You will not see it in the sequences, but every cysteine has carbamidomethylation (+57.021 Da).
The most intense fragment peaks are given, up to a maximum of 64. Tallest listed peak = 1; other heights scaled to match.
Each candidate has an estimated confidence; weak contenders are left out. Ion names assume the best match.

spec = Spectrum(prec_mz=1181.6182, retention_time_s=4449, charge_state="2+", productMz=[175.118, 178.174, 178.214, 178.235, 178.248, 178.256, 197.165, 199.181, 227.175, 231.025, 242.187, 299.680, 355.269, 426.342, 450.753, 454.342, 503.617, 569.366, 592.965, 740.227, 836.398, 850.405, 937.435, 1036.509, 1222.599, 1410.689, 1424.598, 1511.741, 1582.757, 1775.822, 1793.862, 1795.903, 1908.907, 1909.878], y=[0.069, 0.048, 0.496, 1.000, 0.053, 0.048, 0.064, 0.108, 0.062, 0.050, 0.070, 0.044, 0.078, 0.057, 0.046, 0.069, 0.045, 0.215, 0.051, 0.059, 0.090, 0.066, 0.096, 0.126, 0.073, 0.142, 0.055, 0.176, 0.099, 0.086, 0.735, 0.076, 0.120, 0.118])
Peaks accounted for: y17 at 1793.862; b5 at 569.366; y14 at 1511.741; y13 at 1410.689; y9 at 1036.509; y18 at 1908.907; LI-CO internal at 199.181; y15 at 1582.757; y8 at 937.435; y7 at 836.398; b3 at 355.269; y11 at 1222.599; b2 at 242.187; y1 at 175.118; b4 at 454.342; LI internal at 227.175; a4 at 426.342
Ranked matches:
#1 KLIVDPNATSTSVVTSQTMVDR: confident
Formula: C99H172N28O36S
Precursor mass error: +0.4 ppm
Matched intensity: 50%
Bonds covered: 12 of 21
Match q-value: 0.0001
Observed mass: 2361.222 Da

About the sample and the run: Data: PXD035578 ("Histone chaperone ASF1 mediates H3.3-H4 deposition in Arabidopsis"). Sampled organism(s): Arabidopsis thaliana. Experimental condition: strain: Col-0; method: IP-MS, 140 min gradient, Orbitrap. Proteolytic enzyme: trypsin. The experiment used HCD for fragmentation.